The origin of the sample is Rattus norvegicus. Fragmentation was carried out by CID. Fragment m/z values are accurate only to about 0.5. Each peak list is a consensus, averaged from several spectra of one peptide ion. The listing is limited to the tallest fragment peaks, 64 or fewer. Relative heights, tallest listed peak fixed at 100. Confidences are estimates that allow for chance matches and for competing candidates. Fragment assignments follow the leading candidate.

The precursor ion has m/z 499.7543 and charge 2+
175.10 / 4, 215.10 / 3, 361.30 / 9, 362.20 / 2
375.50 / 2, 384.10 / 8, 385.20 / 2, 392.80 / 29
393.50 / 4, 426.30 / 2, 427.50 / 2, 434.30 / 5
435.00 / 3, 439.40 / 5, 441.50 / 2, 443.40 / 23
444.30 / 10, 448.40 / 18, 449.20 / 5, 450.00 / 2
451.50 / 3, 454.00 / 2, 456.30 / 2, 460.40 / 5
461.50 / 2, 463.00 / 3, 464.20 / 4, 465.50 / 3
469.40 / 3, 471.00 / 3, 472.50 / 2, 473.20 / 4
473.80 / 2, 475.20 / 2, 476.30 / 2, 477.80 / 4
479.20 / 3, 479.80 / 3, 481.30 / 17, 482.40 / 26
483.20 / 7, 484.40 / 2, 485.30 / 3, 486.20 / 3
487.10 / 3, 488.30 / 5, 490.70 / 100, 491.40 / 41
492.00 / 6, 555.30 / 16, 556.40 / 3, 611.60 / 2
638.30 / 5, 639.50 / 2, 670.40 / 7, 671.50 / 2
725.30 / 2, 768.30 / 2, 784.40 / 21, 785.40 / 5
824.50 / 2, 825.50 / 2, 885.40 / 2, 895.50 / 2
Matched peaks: 175.10: y1, 215.10: b2, 361.30: y3, 362.20: y3 13C, 392.80: y7²⁺, 426.30: b4-H2O, 443.40: y8²⁺, 481.30: y4-NH3, 490.70: p-H2O²⁺, 555.30: y5, 556.40: y5 13C, 638.30: b6, 670.40: y6, 671.50: y6 13C, 725.30: b7, 784.40: y7, 785.40: y7 13C, 824.50: b8, 885.40: y8
Proposed sequence: LTNDGHSVR
ID confidence: almost certain
Elemental formula: C40H67N15O15
Calculated monoisotopic mass: 997.4941 Da
Explained intensity: 53%